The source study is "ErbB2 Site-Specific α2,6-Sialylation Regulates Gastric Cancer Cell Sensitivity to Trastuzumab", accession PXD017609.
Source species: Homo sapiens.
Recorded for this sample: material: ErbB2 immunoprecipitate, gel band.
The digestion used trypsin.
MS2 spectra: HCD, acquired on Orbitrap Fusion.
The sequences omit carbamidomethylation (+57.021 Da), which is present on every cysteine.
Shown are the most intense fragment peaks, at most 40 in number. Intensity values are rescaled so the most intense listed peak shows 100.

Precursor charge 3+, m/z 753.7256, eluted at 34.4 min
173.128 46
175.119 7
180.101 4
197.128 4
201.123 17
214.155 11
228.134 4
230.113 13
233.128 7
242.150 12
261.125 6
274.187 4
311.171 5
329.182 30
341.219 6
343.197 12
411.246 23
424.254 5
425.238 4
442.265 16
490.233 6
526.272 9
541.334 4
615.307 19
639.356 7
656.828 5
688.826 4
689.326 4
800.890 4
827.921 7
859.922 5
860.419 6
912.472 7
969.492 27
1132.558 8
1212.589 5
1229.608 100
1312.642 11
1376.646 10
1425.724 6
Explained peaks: 173.128 = a2 | 175.119 = y1 | 201.123 = b2 | 214.155 = int. QL-CO | 228.134 = int. VQ | 230.113 = int. TQ | 242.150 = int. QL | 261.125 = int. LM[Oxidation] | 274.187 = y2 | 311.171 = b3-H2O | 329.182 = b3 | 341.219 = int. VQL | 343.197 = int. TQL | 411.246 = y3 | 424.254 = b4-H2O | 425.238 = b4-NH3 | 442.265 = b4 | 490.233 = int. TQLM[Oxidation] | 526.272 = y4 | 541.334 = b5 | 615.307 = y10++ | 639.356 = y5 | 656.828 = y11-CH4SO++ | 688.826 = y11++ | 689.326 = y11++ 13C | 800.890 = y13-NH3++ | 827.921 = y14-CH4SO++ | 859.922 = y14++ | 860.419 = y14++ 13C | 912.472 = y7 | 969.492 = y8 | 1132.558 = y9 | 1212.589 = y10-NH3 | 1229.608 = y10 | 1312.642 = y11-CH4SO | 1376.646 = y11 | 1425.724 = y12-CH4SO
Leading candidate: TVQLVTQLM[Oxidation]PYGCLLDHVR - 0.99
Modifications: oxidation on M9
Elemental formula: C99H163N27O29S2
Monoisotopic mass: 2258.1551 Da
Matched intensity: 97%
Cleavages seen: 14 of 18
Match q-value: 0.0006
Source protein: Receptor tyrosine-protein kinase erbB-2 (ERBB2, P04626)
Location: 793-811
Precursor neutral mass: 2258.155 Da
Residues the ladder does not order: T1-V2, T6-L8, C13-L14